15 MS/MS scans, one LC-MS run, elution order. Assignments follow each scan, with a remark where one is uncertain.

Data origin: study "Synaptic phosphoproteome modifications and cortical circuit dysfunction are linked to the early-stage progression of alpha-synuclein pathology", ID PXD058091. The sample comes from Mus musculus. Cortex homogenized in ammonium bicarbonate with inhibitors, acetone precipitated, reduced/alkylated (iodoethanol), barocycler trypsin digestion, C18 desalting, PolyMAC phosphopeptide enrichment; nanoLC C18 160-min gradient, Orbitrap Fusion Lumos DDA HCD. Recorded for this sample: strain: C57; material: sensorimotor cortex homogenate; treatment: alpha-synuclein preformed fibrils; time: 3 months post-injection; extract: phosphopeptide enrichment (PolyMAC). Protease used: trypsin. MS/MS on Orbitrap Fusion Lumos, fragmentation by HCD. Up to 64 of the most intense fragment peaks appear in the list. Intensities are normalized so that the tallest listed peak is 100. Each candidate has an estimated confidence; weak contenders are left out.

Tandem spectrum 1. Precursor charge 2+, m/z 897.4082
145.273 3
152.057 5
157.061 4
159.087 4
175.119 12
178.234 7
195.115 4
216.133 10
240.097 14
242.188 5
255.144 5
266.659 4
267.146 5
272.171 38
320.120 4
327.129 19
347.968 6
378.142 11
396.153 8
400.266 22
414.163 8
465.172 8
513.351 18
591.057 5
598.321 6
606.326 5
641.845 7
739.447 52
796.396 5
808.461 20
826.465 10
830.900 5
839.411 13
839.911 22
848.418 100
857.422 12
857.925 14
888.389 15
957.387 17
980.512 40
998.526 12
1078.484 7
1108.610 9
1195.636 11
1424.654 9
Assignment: [-17.0265]-QQSSSSKGDS[+79.9663]PELKPR
Match confidence: very high, 98%
Other candidates: none
Order taken from the database: Q1-Q2, S5-K7, G8-S10, P11-E12
Fragment matches: {"y1": 175.119, "y2": 272.171, "y3": 400.266, "y4": 513.351, "y6": 739.447, "y9": 1078.484, "b2": 240.097, "b3": 327.129, "b4": 414.163, "y2-NH3": 255.144, "y7-H3PO4": 808.461, "y9-H3PO4": 980.512, "y10-H3PO4": 1108.610, "y11-H3PO4": 1195.636, "y11-H3PO4²⁺": 598.321, "y12-H3PO4²⁺": 641.845, "b4-H2O": 396.153, "b10-H3PO4": 957.387, "b14-H3PO4": 1424.654, "precursor-H3PO4²⁺": 848.418, "int(SK)": 216.133, "int(LK)": 242.188}

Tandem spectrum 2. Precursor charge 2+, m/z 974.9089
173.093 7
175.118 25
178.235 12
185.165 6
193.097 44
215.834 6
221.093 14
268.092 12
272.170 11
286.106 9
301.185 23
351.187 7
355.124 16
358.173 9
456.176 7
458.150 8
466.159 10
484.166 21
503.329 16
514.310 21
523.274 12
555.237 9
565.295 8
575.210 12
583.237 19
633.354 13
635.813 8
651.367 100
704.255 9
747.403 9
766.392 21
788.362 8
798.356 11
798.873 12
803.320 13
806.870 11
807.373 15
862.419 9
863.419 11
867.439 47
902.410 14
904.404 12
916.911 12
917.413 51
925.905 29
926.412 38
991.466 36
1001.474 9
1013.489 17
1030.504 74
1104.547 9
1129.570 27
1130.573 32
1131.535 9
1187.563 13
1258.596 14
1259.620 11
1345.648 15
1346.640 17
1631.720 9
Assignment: GYTS[+79.9663]DSEVYTDHGRPGK
Match confidence: moderate, 65%
Other candidates: GYT[+79.9663]SDSEVYTDHGRPGK (very low, 30%)
Positional isomers that this scan does not fully resolve.
Fragment matches (top candidate): {"y3": 301.185, "y5": 514.310, "y6": 651.367, "y7": 766.392, "y8": 867.439, "y9": 1030.504, "y10": 1129.570, "y10²⁺": 565.295, "y11": 1258.596, "y12": 1345.648, "b2": 221.093, "y9-NH3": 1013.489, "a2": 193.097, "precursor-H3PO4²⁺": 925.905, "int(HGR)": 351.187, "precursor-H3PO4²⁺ iso1": 926.412, "y10 iso1": 1130.573, "y12 iso1": 1346.640}

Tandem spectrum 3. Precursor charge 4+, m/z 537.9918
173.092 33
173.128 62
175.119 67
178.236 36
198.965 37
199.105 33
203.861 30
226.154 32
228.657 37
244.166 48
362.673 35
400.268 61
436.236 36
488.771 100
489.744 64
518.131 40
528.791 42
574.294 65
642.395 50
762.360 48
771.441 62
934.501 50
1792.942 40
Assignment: TAS[+79.9663]ETRSEGSEYEEIPKR
Match confidence: very low, 25%
Other candidates: TASETRSEGS[+79.9663]EYEEIPKR (very low, 25%); TASETRS[+79.9663]EGSEYEEIPKR (very low, 20%); TASET[+79.9663]RSEGSEYEEIPKR (very low, 15%)
Positional isomers that this scan does not fully resolve.
Fragment matches (top candidate): {"y1": 175.119, "y3": 400.268, "y5": 642.395, "y6": 771.441, "y7": 934.501, "b2": 173.092}

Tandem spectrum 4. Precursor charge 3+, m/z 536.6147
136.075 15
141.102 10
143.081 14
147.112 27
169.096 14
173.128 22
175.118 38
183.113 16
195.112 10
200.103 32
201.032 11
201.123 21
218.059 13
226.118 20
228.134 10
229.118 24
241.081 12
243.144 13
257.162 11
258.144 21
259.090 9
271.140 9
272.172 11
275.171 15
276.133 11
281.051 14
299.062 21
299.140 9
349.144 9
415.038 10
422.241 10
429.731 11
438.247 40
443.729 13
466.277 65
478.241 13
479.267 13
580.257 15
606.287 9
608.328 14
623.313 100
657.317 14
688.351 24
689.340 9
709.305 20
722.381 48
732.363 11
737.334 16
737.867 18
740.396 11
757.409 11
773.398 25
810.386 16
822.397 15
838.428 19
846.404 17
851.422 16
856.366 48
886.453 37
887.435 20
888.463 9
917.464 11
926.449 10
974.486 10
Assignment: KKELEEEVSNFQK
Match confidence: very high, 99%
Other candidates: none
Order taken from the database: K1-E6, S9-N10
Fragment matches: {"y1": 147.112, "y2": 275.171, "y3": 422.241, "y5": 623.313, "y6": 722.381, "y7": 851.422, "b6": 757.409, "b7": 886.453, "b7²⁺": 443.729, "y2-H2O": 257.162, "y2-NH3": 258.144, "y5-NH3": 606.287}

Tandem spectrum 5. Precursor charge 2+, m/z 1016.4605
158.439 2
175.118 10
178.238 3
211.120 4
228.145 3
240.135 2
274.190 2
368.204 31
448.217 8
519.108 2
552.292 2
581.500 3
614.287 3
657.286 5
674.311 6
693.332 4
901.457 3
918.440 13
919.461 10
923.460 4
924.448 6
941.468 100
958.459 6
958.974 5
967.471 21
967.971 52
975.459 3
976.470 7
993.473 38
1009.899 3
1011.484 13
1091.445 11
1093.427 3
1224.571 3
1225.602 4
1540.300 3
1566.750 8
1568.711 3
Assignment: ARAS[+79.9663]PSASPADPGLPEGSER
Match confidence: high, 85%
Other candidates: none
Order taken from the database: A1-R2, A3-S4, P5-S8, P9-D11, P12-L14, P15-E16, G17-E19
Fragment matches: {"y1": 175.118, "y4": 448.217, "y6": 674.311, "y9": 941.468, "y12": 1224.571, "y16": 1566.750, "b2": 228.145, "b11": 1091.445, "y6-NH3": 657.286, "y9-H2O": 923.460, "y9-NH3": 924.448, "b2-NH3": 211.120, "b4-H3PO4": 368.204, "b6-H3PO4": 552.292, "b11-H3PO4": 993.473, "precursor-H3PO4²⁺": 967.471}

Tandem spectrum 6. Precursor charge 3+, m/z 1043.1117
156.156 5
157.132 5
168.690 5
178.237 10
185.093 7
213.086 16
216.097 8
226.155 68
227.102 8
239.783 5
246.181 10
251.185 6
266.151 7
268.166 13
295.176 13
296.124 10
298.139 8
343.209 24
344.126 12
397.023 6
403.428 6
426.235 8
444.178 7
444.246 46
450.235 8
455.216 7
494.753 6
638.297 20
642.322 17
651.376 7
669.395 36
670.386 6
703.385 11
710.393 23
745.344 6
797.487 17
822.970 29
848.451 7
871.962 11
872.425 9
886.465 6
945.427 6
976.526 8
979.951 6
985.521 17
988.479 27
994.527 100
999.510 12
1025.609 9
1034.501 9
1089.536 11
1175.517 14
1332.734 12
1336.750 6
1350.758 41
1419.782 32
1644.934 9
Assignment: RAASETES[+79.9663]LDQGSEPSQVSSETEPSDPAR
Match confidence: very low, 30%
Other candidates: RAASETESLDQGS[+79.9663]EPSQVSSETEPSDPAR (very low, 15%); RAASETESLDQGSEPS[+79.9663]QVSSETEPSDPAR (very low, 10%)
Positional isomers that this scan does not fully resolve.
Fragment matches (top candidate): {"y3": 343.209, "y6": 642.322, "y11": 1175.517, "b7": 745.344}

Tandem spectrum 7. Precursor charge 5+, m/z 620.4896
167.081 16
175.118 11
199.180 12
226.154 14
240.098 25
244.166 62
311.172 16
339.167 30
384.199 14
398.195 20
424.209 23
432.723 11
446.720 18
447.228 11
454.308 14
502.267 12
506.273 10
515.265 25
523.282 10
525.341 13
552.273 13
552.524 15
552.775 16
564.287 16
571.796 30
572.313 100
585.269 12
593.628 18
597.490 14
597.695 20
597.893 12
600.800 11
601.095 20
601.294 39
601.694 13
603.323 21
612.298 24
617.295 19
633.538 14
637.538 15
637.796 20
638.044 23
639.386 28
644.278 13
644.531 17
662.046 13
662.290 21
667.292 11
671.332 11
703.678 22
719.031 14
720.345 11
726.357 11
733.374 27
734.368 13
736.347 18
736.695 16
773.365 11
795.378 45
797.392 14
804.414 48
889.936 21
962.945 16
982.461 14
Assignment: KYRDYS[+79.9663]PPYAPSHQQYSSSHNAPLPK
Match confidence: high, 90%
Other candidates: none
Order taken from the database: K1-Y5, S6-P7, Y9-S12, H13-Q15, Y16-H20, P23-L24, P25-K26
Fragment matches: {"y2": 244.166, "y4": 454.308, "y5": 525.341, "y6": 639.386, "y11²⁺": 600.800, "y14²⁺": 797.392, "y18³⁺": 671.332, "y19³⁺": 703.678, "b5": 726.357, "y2-H2O": 226.154, "y13-NH3²⁺": 720.345, "b6-H3PO4": 795.378, "b6-H3PO4²⁺": 398.195, "b7-H3PO4²⁺": 446.720, "b10-H3PO4²⁺": 612.298, "b16-H3PO4²⁺": 982.461}

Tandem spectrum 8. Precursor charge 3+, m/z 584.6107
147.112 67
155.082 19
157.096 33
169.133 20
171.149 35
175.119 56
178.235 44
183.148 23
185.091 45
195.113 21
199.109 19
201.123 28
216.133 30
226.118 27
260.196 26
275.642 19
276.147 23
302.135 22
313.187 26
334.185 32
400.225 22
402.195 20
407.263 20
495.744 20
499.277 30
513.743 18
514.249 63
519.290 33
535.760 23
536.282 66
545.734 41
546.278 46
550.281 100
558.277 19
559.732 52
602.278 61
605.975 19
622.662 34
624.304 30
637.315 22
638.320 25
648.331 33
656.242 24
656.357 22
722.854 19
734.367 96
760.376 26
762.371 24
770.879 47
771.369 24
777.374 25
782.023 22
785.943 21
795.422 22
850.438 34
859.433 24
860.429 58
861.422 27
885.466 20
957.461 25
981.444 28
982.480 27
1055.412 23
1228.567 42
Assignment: LPSKPSSPGS[+79.9663]PSPMFR
Match confidence: high, 85%
Other candidates: LPSKPSS[+79.9663]PGSPSPMFR (very low, 10%)
Positional isomers that this scan does not fully resolve.
Order taken from the database: L1-S10, P13-F15
Fragment matches (top candidate): {"y1": 175.119, "y4": 550.281, "y4²⁺": 275.642, "y5": 637.315, "y6": 734.367, "y7-H3PO4²⁺": 402.195, "y9-H3PO4": 957.461, "y12-H3PO4": 1228.567, "y15-H3PO4²⁺": 770.879, "a2": 183.148, "int(PSK)": 313.187}

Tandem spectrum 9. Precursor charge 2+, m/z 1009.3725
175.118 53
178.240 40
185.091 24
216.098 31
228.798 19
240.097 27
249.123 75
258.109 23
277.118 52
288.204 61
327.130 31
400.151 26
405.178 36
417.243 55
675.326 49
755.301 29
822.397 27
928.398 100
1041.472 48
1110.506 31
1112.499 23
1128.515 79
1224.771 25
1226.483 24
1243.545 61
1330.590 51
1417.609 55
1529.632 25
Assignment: FEQSSDS[+79.9663]IS[+79.9663]SDEEELR
Match confidence: very low, 35%
Other candidates: FEQSSDS[+79.9663]ISS[+79.9663]DEEELR (very low, 25%); FEQSSDSIS[+79.9663]S[+79.9663]DEEELR (very low, 20%)
Positional isomers that this scan does not fully resolve.
Fragment matches (top candidate): {"y1": 175.118, "y2": 288.204, "y3": 417.243, "y5": 675.326, "b2": 277.118, "b3": 405.178, "y10-H3PO4": 1226.483, "a2": 249.123}

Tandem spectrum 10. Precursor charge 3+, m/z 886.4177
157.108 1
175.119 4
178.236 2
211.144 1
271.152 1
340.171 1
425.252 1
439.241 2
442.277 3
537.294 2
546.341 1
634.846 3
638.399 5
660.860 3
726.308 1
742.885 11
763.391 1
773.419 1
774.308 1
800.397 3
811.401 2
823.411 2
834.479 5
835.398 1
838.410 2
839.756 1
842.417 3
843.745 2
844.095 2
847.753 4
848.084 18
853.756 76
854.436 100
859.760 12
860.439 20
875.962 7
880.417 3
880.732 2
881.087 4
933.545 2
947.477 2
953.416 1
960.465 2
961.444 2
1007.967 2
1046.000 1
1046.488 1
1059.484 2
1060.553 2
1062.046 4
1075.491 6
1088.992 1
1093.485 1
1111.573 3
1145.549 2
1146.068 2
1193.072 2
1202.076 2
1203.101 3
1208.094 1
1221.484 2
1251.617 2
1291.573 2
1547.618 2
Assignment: RLLYGC[+57.0215]AGS[+79.9663]DSEC[+57.0215]SAVGRPVPLGR
Match confidence: very high, 99%
Other candidates: none
Order taken from the database: R1-Y4, G5-C6, A7-S9, S11-E12, C13-R18, P19-V20, P21-G23
Fragment matches: {"y1": 175.119, "y4": 442.277, "y6": 638.399, "y12²⁺": 634.846, "y14²⁺": 742.885, "y15²⁺": 800.397, "b4": 546.341, "b6": 763.391, "y1-H2O": 157.108, "y4-NH3": 425.252, "y21-H3PO4²⁺": 1088.992, "y23-H3PO4²⁺": 1202.076, "b9-H3PO4": 960.465, "b10-H3PO4": 1075.491, "b12-H3PO4": 1291.573, "b13-H3PO4²⁺": 726.308, "b23-H3PO4²⁺": 1193.072, "precursor-H3PO4³⁺": 853.756, "precursor-H2O³⁺": 880.417, "precursor-NH3³⁺": 880.732}

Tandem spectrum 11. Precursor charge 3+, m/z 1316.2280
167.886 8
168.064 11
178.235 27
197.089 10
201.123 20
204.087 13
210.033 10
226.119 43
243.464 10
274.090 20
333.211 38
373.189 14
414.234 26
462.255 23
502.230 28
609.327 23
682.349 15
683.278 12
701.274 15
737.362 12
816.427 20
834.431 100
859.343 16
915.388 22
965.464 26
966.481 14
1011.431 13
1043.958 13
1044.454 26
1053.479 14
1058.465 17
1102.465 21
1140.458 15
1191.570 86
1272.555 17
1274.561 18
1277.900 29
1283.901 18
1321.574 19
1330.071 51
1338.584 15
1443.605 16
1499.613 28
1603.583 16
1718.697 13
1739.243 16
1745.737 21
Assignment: DLKGPSSQEDESGGLEDS[+79.9663]PDRGAC[+57.0215]STPEMPQFESVK
Match confidence: very low, 25%
Other candidates: DLKGPSSQEDESGGLEDSPDRGAC[+57.0215]ST[+79.9663]PEMPQFESVK (very low, 20%); DLKGPSS[+79.9663]QEDESGGLEDSPDRGAC[+57.0215]STPEMPQFESVK (very low, 10%); DLKGPS[+79.9663]SQEDESGGLEDSPDRGAC[+57.0215]STPEMPQFESVK (very low, 10%)
Positional isomers that this scan does not fully resolve.
Fragment matches (top candidate): {"y3": 333.211, "y4": 462.255, "y5": 609.327, "y7": 834.431, "y8": 965.464, "y10": 1191.570, "y31²⁺": 1718.697, "b4": 414.234, "b21²⁺": 1140.458, "y7-H2O": 816.427, "a2": 201.123, "int(PQF)": 373.189, "int(PQFE)": 502.230}

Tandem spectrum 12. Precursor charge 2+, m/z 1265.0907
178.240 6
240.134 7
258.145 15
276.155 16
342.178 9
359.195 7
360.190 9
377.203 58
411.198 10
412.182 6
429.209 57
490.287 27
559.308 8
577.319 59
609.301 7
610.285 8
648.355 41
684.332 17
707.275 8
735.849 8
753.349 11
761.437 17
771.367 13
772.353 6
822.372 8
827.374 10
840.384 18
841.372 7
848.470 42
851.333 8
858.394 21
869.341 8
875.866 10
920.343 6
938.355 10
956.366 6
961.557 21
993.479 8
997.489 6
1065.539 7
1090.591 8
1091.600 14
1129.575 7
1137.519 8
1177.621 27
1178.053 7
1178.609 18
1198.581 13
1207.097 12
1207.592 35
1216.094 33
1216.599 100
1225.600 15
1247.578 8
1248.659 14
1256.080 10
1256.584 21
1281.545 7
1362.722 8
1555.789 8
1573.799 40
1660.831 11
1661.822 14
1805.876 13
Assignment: SSKGS[+79.9663]PTGSSPNNASELSLASLTEK
Match confidence: high, 95%
Other candidates: none
Order taken from the database: K3-G4, S5-S9, P11-N12, E24-K25
Fragment matches: {"y2": 276.155, "y3": 377.203, "y4": 490.287, "y5": 577.319, "y6": 648.355, "y7": 761.437, "y8": 848.470, "y9": 961.557, "y10": 1090.591, "y11": 1177.621, "y12": 1248.659, "y13": 1362.722, "y15": 1573.799, "y16": 1660.831, "y23²⁺": 1178.053, "b4": 360.190, "b9": 869.341, "b10": 956.366, "b17²⁺": 841.372, "y2-H2O": 258.145, "y3-H2O": 359.195, "y5-H2O": 559.308, "y15-H2O": 1555.789, "y20-NH3²⁺": 993.479, "b4-H2O": 342.178, "b5-H3PO4": 429.209, "b7-H2O": 707.275, "b8-H3PO4": 684.332, "b9-H3PO4": 771.367, "b9-H2O": 851.333, "b10-H3PO4": 858.394, "b10-H2O": 938.355, "b18-H2O²⁺": 875.866, "precursor-H3PO4²⁺": 1216.094, "precursor-H2O²⁺": 1256.080, "precursor-NH3²⁺": 1256.584, "y16 iso1": 1661.822}

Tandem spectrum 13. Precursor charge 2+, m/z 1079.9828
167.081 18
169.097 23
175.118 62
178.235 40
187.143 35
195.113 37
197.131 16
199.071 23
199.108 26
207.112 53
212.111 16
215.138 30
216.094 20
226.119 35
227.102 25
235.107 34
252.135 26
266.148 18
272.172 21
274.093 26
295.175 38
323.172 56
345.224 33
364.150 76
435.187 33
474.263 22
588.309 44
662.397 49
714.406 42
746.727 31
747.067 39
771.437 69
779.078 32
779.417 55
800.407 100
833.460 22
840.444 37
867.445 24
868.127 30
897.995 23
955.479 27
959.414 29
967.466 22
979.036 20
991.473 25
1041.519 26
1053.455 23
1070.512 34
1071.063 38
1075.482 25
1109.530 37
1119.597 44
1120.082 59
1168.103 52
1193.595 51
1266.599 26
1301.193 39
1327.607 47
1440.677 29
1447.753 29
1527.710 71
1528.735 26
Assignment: AYEAVSIEQDDS[+79.9663]PSLELGR
Match confidence: very high, 98%
Other candidates: none
Order taken from the database: A1-Y2, V5-Q9, D11-S12, P13-L15, L17-G18
Fragment matches: {"y1": 175.118, "y3": 345.224, "y4": 474.263, "y7": 771.437, "y9": 1053.455, "b2": 235.107, "b3": 364.150, "b4": 435.187, "b9": 991.473, "y8-H3PO4": 840.444, "y9-H3PO4": 955.479, "y10-H3PO4": 1070.512, "y12-H3PO4": 1327.607, "y13-H3PO4": 1440.677, "y14-H3PO4": 1527.710, "a2": 207.112}

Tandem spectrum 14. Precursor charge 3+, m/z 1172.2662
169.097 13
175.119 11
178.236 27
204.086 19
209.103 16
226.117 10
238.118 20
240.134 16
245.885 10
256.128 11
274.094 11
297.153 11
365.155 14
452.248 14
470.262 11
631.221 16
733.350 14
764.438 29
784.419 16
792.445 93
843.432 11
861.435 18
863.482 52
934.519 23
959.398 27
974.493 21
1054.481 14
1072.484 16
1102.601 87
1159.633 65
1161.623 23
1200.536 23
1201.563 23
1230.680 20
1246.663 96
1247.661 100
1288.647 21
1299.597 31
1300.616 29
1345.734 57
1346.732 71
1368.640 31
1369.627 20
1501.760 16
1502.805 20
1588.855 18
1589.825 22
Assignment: AHSS[+79.9663]PASLQLGAVSPGTLTASGVVSGPAAAPAAQHLR
Match confidence: moderate, 75%
Other candidates: AHS[+79.9663]SPASLQLGAVSPGTLTASGVVSGPAAAPAAQHLR (very low, 20%)
Positional isomers that this scan does not fully resolve.
Fragment matches (top candidate): {"y1": 175.119, "y7": 792.445, "y8": 863.482, "y9": 934.519, "y11": 1102.601, "y12": 1159.633, "y13": 1246.663, "y14": 1345.734, "y17": 1588.855, "b2": 209.103, "b6": 631.221, "b9": 959.398, "b10": 1072.484, "b12": 1200.536, "b13": 1299.597, "b4-H3PO4": 365.155, "b10-H3PO4": 974.493, "b10-H2O": 1054.481, "b14-H3PO4": 1288.647, "b14-H2O": 1368.640, "b14-NH3": 1369.627, "int(PA)": 169.097, "int(GPA)": 226.117, "int(PAS-H2O)": 238.118, "int(PAA)": 240.134, "int(PAS)": 256.128, "int(GPAA)": 297.153, "int(PGTLT)": 470.262, "y13 iso1": 1247.661, "y14 iso1": 1346.732}

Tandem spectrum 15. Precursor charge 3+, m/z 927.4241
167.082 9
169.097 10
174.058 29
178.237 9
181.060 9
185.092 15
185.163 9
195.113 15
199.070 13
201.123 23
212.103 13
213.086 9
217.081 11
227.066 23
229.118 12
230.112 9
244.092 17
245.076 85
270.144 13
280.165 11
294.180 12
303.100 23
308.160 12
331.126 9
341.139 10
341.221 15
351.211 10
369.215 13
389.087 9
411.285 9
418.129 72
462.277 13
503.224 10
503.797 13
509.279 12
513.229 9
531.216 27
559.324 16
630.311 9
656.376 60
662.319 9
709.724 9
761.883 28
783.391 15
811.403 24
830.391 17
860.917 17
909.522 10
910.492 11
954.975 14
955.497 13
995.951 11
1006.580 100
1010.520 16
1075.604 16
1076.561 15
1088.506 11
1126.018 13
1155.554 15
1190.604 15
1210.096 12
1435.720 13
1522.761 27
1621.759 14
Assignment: [+42.0106]-MEDIDQSSLVSSSADS[+79.9663]PPRPPPAFK
Match confidence: high, 95%
Other candidates: none
Order taken from the database: D5-S16, P18-R19, P22-A23, F24-K25
Fragment matches: {"y2": 294.180, "y4": 462.277, "y5": 559.324, "y5²⁺": 280.165, "y6": 656.376, "y8": 909.522, "y9": 1006.580, "y9²⁺": 503.797, "b1": 174.058, "b2": 303.100, "b3": 418.129, "b4": 531.216, "y10-H3PO4": 1075.604, "y10-H2O": 1155.554, "y14-H3PO4": 1435.720, "y15-H3PO4": 1522.761, "y15-H3PO4²⁺": 761.883, "y23-H3PO4²⁺": 1190.604, "int(PA)": 169.097, "int(PP)": 195.113, "int(SL)": 201.123, "int(ED-CO)": 217.081, "int(ED-H2O)": 227.066, "int(DI)": 229.118, "int(DQ)": 244.092, "int(ED)": 245.076, "int(DQS)": 331.126, "int(PPR)": 351.211}